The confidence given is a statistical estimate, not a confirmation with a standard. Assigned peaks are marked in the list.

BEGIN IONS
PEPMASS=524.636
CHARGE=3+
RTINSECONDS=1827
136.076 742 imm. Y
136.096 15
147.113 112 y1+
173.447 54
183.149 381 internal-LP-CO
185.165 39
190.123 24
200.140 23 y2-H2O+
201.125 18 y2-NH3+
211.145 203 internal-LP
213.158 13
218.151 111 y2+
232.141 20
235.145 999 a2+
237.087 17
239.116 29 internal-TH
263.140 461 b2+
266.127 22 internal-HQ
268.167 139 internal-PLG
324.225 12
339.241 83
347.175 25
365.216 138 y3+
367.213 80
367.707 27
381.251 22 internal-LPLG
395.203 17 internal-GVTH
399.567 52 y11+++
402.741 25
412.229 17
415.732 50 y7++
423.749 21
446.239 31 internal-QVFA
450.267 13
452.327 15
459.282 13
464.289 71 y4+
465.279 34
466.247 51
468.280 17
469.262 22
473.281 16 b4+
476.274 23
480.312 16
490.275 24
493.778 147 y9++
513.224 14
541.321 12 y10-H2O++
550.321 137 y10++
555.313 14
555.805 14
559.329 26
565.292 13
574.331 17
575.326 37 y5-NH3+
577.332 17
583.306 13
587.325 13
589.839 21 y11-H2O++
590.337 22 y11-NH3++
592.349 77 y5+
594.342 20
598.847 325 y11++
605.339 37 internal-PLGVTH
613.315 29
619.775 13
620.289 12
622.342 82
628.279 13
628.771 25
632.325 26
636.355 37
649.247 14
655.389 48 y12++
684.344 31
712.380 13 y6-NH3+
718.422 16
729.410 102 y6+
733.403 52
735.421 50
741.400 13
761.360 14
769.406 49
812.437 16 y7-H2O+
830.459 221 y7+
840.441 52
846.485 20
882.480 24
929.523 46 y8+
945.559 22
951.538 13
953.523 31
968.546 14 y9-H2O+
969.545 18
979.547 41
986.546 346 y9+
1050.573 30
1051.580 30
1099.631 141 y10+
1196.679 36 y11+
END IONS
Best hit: YVLPLGVTHQVFAK 0.99
Elemental formula: C76H118N18O18; Monoisotopic mass: 1570.8871 Da; Matched intensity: 77%; Backbone bonds with an ion: 12 of 13; Source protein: Outer membrane autotransporter barrel domain protein (HMPREF0397_1639, D5REK4); Residues: 3367-3380; Organism: Fusobacterium nucleatum; Order taken from the database: Y1-V2

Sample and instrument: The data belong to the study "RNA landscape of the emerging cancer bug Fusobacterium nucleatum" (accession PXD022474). Species sampled: Fusobacterium nucleatum subsp. nucleatum ATCC 23726. Recorded for this sample: strain: ATCC 23726. Proteins were subjected to digestion with trypsin. MS2 spectra: HCD, acquired on Orbitrap Fusion.